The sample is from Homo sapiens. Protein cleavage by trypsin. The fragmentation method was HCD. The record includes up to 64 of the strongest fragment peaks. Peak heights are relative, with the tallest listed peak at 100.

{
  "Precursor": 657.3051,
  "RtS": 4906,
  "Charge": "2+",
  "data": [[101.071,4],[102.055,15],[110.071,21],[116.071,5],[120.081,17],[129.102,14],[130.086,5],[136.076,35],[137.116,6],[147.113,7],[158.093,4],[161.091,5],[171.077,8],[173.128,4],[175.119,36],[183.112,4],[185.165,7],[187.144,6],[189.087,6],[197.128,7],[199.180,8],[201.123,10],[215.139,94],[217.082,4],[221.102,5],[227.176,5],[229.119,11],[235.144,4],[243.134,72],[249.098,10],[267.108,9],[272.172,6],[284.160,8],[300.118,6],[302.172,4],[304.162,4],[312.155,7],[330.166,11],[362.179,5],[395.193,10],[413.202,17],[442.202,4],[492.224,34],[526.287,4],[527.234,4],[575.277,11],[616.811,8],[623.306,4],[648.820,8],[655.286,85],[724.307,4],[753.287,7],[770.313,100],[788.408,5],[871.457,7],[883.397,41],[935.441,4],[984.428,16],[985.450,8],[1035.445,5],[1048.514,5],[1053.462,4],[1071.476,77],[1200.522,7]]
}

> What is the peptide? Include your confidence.
LESTLN[+0.9840]YGMER
Reliability: 99%

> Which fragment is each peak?
  102.055 immonium E
  136.076 immonium Y
  158.093 y1-NH3
  161.091 internal-ST-CO
  171.077 internal-ST-H2O
  175.119 y1
  189.087 internal-ST
  201.123 internal-LN[+0.9840]-CO
  215.139 a2
  217.082 internal-ES
  229.119 internal-LN[+0.9840]
  243.134 b2
  302.172 a3
  304.162 y2
  312.155 b3-H2O
  330.166 b3
  413.202 b4-H2O
  442.202 y7++
  492.224 y4
  526.287 b5-H2O
  527.234 y9-H2O++
  655.286 y5
  753.287 y6-NH3
  770.313 y6
  883.397 y7
  1053.462 y9-H2O
  1071.476 y9
  1200.522 y10

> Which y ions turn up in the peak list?
y1, y2, y4, y5, y6, y7, y9 and y10.

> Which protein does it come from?
Coatomer subunit beta' (COPB2, P35606), residues 263 to 273.

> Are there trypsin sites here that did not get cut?
None.

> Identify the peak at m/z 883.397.
Ion: y7. m/z: 883.397. Corresponds to the last 7 residues (LNYGMER), charge 1+.